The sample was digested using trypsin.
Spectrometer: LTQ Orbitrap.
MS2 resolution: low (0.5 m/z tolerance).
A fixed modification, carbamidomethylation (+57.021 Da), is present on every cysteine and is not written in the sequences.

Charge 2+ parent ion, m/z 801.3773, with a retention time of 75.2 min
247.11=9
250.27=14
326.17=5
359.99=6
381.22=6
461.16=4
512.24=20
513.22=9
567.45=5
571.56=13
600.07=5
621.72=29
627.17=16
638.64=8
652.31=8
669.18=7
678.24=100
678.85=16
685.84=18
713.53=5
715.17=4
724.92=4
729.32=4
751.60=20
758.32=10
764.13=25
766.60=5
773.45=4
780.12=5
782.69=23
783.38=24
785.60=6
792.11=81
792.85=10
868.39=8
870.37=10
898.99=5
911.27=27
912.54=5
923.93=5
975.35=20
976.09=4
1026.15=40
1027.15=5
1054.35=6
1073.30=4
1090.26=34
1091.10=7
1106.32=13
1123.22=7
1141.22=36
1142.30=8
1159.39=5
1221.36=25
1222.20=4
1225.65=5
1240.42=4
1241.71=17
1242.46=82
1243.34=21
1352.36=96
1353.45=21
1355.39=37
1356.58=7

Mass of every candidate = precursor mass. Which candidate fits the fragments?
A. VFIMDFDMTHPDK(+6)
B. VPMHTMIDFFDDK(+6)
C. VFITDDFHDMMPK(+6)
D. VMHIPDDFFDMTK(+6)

Candidate C, VFITDDFHDMMPK(+6).

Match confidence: near certain
Peak assignments:
| m/z | ion |
|---|---|
| 247.11 | b(2) |
| 250.27 | y(2) |
| 359.99 | b(3) |
| 381.22 | y(3) |
| 461.16 | b(4) |
| 512.24 | y(4) |
| 513.22 | y(4) iso1 |
| 571.56 | y(9)²⁺ |
| 621.72 | y(10)²⁺ |
| 627.17 | y(5) |
| 678.24 | y(11)²⁺ |
| 751.60 | y(12)²⁺ |
| 764.13 | y(6) |
| 792.11 | parent-H2O²⁺ |
| 911.27 | y(7) |
| 975.35 | b(8) |
| 1026.15 | y(8) |
| 1027.15 | y(8) iso1 |
| 1090.26 | b(9) |
| 1091.10 | b(9) iso1 |
| 1123.22 | y(9)-H2O |
| 1141.22 | y(9) |
| 1142.30 | y(9) iso1 |
| 1221.36 | b(10) |
| 1222.20 | b(10) iso1 |
| 1242.46 | y(10) |
| 1243.34 | y(10) iso1 |
| 1352.36 | b(11) |
| 1353.45 | b(11) iso1 |
| 1355.39 | y(11) |
| 1356.58 | y(11) iso1 |